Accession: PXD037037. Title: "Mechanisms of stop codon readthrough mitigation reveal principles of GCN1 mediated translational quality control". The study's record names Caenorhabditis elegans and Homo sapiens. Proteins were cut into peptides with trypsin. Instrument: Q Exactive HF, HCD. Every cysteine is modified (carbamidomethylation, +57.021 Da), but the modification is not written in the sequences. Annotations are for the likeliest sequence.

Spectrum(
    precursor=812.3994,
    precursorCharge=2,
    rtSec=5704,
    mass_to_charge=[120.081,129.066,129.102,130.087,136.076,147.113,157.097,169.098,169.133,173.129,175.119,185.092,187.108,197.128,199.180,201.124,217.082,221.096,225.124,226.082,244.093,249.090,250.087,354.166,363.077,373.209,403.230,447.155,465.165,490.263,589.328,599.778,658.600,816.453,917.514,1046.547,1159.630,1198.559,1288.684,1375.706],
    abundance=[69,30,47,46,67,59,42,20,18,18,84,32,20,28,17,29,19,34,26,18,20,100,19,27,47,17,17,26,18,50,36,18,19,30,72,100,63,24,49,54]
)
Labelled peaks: internal VS-H2O (169.098), y1 (175.119), b2-CH4SO (185.092), internal VS (187.108), internal SE (217.082), a2 (221.096), b2 (249.090), y3 (403.230), b4-H2O (447.155), b4 (465.165), y4 (490.263), y5 (589.328), y7 (816.453), y8 (917.514), y9 (1046.547), y10 (1159.630), y11 (1288.684), y12 (1375.706)
Interpretation: M[Oxidation]TSELETNIVSVER
ID confidence: firm
Monoisotopic mass: 1622.7822 Da | Mass error: +1.3 ppm | Backbone bonds with an ion: 10 of 13 | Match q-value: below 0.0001 | Source protein: ABC-type glutathione-S-conjugate transporter (mrp-2, Q94137) | Position in protein: 1245-1258 | Order not shown by the fragments: M1-T2, N8-I9, V12-E13